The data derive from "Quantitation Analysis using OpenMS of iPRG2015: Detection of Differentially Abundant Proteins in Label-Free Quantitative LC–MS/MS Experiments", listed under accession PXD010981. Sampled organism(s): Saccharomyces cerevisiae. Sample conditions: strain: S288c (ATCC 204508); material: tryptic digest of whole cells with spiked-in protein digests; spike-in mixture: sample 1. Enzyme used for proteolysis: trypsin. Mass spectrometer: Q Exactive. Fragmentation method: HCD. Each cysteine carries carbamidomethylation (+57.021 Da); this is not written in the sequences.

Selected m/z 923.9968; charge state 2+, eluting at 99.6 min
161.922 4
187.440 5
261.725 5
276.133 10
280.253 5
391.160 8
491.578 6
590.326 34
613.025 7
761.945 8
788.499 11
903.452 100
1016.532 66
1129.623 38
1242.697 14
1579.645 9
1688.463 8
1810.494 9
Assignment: FQDTLLLLPTDGGLTSR, probability 90%
Elemental formula: C82H135N21O27
Precursor error: -2.5 ppm
Matched intensity: 78%
Bond coverage: 7 of 16
Organism: Saccharomyces cerevisiae
Precursor neutral mass: 1845.979 Da
Order not fixed by the main ion series: F1-Q2, T4-L5, P9-D11, G12-R17
Fragment annotation: 590.33 = y6, 903.45 = y9, 1016.53 = y10, 1129.62 = y11, 1242.70 = y12, 276.13 = b2, 391.16 = b3